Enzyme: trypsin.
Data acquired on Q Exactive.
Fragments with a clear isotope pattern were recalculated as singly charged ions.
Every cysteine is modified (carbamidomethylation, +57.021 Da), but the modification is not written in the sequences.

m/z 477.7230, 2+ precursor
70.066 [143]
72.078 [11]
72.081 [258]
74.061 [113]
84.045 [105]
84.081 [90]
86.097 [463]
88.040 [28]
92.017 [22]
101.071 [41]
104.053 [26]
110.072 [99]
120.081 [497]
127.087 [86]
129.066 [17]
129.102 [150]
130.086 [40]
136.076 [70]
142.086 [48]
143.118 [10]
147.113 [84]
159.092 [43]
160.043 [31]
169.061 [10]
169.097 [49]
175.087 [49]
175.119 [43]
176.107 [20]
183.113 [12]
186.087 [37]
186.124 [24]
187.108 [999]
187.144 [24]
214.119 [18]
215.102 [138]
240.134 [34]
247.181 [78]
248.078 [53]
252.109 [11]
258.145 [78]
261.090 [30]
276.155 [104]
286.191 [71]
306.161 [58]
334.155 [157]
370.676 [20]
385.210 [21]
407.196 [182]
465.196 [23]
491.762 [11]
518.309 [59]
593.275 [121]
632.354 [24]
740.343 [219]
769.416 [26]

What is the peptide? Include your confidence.
#1 DVFWMEK (very strong, 99%)

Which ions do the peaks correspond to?
ion	m/z
y1 +K	147.113
y2 +E	276.155
y3 +M	407.196
y4 +W	593.275
y5 +F	740.343
y5^2	370.676
b2 +DV	215.102
y1-H2O	129.102
y1-NH3	130.086
y2-H2O	258.145
a1	88.040
a2	187.108
internal ME	261.090
internal FW-CO	306.161
internal FW	334.155
internal FWM	465.196
Imm-V	72.081
Imm-E-H2O	84.045
Imm-K-NH3	84.081
Imm-M	104.053
Imm-F	120.081
Imm-W	159.092

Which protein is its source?
N-acetylglucosamine-6-phosphate deacetylase (NEMVEDRAFT_v1g168601, A7SBC9), residues 35 to 41.

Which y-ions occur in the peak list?
y1, y2, y3, y4 and y5.